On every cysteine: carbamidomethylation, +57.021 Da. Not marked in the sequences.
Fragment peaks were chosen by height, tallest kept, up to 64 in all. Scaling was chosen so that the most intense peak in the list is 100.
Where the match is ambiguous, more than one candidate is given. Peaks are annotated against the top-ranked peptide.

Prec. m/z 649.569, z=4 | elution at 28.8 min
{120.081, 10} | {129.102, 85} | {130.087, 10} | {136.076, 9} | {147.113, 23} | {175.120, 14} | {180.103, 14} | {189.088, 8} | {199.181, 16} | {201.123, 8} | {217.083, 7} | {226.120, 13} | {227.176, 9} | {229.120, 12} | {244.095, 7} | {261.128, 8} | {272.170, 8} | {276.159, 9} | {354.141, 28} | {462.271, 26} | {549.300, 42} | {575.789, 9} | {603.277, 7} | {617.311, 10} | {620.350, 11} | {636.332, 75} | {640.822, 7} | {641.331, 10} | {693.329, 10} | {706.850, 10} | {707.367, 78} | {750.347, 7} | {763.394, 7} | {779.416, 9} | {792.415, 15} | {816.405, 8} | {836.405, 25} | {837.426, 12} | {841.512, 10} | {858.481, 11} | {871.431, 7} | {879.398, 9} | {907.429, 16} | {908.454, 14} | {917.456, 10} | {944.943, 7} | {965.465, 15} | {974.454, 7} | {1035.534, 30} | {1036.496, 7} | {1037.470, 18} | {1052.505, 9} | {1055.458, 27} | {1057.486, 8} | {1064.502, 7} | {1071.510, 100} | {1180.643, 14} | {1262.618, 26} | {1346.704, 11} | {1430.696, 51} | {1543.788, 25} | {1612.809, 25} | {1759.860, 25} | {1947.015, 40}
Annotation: 175.120: y1+, 462.271: y4+, 549.300: y5+, 636.332: y6+, 707.367: y7+, 836.405: y8+, 965.465: y9+, 1052.505: y10+, 217.083: b2+, 354.141: b3+, 693.329: b6+, 750.347: b7+, 879.398: b8+, 1064.502: b10+, 1262.618: b12+, 1430.696: b14+, 1543.788: b15+, 1759.860: b17+, 944.943: b18++, 706.850: b14-H2O++, 763.394: b15-H2O++, 1612.809: b16-H2O+, 871.431: b17-H2O++, 189.088: a2+, 201.123: internal LS, 244.095: internal GEG
Best match: TDHPEIGEGKPTPALSEEASSSSIR
Posterior probability: 99%
Lower-ranked matches: none close
Mods: none
Chemical formula: C108H175N31O43
Share of listed intensity explained: 46%
Taxon: Homo sapiens
Neutral mass: 2594.247 Da
Order not fixed by the main ion series: T1-D2, P4-I6, G9-K10, P11-T12, P13-A14, S22-I24

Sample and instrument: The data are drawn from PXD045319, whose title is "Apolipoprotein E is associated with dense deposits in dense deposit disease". The sample analysed here came from Homo sapiens. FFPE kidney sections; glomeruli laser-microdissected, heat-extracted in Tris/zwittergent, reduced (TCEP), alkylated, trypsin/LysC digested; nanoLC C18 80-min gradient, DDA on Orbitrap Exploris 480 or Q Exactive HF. Sample conditions: material: laser-microdissected glomeruli (FFPE kidney biopsy). The proteins had been digested by trypsin.